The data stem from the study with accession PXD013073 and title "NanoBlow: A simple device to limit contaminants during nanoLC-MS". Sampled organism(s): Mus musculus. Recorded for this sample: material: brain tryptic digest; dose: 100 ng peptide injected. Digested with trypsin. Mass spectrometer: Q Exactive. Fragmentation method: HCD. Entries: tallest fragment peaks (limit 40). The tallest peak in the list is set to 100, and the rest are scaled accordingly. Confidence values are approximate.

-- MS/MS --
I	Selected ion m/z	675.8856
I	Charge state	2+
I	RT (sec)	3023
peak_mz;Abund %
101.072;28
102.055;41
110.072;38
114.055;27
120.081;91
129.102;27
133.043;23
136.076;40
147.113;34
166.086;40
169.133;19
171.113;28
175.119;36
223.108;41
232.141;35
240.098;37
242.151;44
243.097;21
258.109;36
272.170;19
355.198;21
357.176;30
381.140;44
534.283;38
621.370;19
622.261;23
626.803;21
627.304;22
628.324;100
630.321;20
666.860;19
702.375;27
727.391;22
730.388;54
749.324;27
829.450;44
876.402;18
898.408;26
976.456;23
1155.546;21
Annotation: y7 at 730.388 | y8 at 829.450 | Imm-E at 102.055 | Imm-H at 110.072 | y10(2+) at 534.283 | int AEG-H2O at 240.098 | int AEG at 258.109 | y1 at 175.119 | y2 at 232.141 | b2 at 171.113 | b6 at 621.370
Peptide call: LGITHVLNAAEGR
Estimated probability: 0.99
Mods: none; Calculated mass: 1349.7415 Da; Share of listed intensity explained: 31%; Bond coverage: 6 of 12; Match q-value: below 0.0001; Protein match: Dual specificity protein phosphatase 3 (Dusp3, Q9D7X3); Precursor neutral mass: 1349.757 Da; Residues whose order the peaks leave open: L1-G2, T4-H5, L7-E11